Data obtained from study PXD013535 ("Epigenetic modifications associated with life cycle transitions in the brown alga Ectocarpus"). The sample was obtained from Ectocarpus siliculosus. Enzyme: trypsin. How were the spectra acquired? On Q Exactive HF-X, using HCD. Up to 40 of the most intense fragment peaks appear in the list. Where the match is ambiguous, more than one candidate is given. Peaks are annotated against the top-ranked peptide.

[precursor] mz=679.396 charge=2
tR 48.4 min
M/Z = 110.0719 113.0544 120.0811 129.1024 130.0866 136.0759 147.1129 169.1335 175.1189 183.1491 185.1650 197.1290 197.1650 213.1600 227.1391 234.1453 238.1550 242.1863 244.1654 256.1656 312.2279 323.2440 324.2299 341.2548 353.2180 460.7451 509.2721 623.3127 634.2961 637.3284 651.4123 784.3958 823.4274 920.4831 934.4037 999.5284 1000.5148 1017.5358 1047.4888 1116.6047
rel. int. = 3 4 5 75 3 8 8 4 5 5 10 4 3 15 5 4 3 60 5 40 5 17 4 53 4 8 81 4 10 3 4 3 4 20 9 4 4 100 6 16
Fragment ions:
y1 +K: 147.11
y2 +S: 234.15
y4 +QF: 509.27
y5 +N: 623.31
y7 +SI: 823.43
y8 +P: 920.48
y8^2+: 460.75
y9 +P: 1017.54
y10 +V: 1116.60
b2 +LK: 242.19
b3 +V: 341.25
y1-H2O: 129.10
y1-NH3: 130.09
y9-H2O: 999.53
y9-NH3: 1000.51
b3-H2O: 323.24
b3-NH3: 324.23
internal VP-CO: 169.13
internal VP: 197.13
internal PPSINQ: 637.33
Imm-F: 120.08
Top candidate: LKVPPSINQFSK (99%)
Modified residues: none
Chemical formula: C63H104N16O17
Share of listed intensity explained: 77%
Bonds covered: 8 of 11
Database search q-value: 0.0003
Protein's organism: Ectocarpus siliculosus
Precursor neutral mass: 1356.777 Da
Residues the ladder does not order: L1-K2, S6-I7, Q9-F10